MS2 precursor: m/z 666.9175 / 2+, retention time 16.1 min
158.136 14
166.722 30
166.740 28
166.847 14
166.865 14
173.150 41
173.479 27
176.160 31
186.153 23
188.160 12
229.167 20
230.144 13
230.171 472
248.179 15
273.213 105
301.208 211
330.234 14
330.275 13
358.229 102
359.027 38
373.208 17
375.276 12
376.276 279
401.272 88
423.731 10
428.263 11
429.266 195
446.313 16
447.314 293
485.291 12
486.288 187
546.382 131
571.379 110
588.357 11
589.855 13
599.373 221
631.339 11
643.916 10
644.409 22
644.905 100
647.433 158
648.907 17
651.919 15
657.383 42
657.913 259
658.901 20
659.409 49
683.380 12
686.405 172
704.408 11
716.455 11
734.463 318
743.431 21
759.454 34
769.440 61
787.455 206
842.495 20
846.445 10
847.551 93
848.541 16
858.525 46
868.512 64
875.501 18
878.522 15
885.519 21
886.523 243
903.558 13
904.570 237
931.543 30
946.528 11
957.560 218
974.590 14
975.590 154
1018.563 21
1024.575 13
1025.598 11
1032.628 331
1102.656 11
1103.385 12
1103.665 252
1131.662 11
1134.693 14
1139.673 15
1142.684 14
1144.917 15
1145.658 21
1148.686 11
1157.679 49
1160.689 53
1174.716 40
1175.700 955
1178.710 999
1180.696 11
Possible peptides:
1) [+229.1629]-AGAGLSTVAK[+229.1629] (near certain, 99%)
Modifications: a TMT 6/10/11-plex tag on the N-terminus and a TMT 6/10/11-plex tag on K10
Matched intensity: 57%
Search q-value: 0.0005
Protein match: ABC transporter domain-containing protein (CHLRE_05g241350v5, A0A2K3DT81)
Location: 1425-1434
Protein's organism: Chlamydomonas reinhardtii
Order not fixed by the main ion series: none
Annotation:
376.276 → y1
447.314 → y2
546.382 → y3
647.433 → y4
734.463 → y5
847.551 → y6
904.570 → y7
1032.628 → y9
301.208 → b1
358.229 → b2
429.266 → b3
486.288 → b4
599.373 → b5
686.405 → b6
787.455 → b7
886.523 → b8
957.560 → b9
716.455 → y5-H2O
769.440 → b7-H2O
868.512 → b8-H2O
273.213 → a1
330.234 → a2
401.272 → a3
571.379 → a5
759.454 → a7
858.525 → a8
657.913 → precursor-H2O^2
230.171 → tag ion

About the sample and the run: The sample was taken from Chlamydomonas reinhardtii. Cells grown in TAP or nitrogen-free TAP under continuous light at 25 °C; extracellular vesicles isolated from culture medium and proteins analysed by LC-MS/MS on an Orbitrap Fusion. Sample details: material: extracellular vesicles from culture medium. Peptides were generated by digestion with trypsin. Run on Orbitrap Fusion, fragmented with HCD.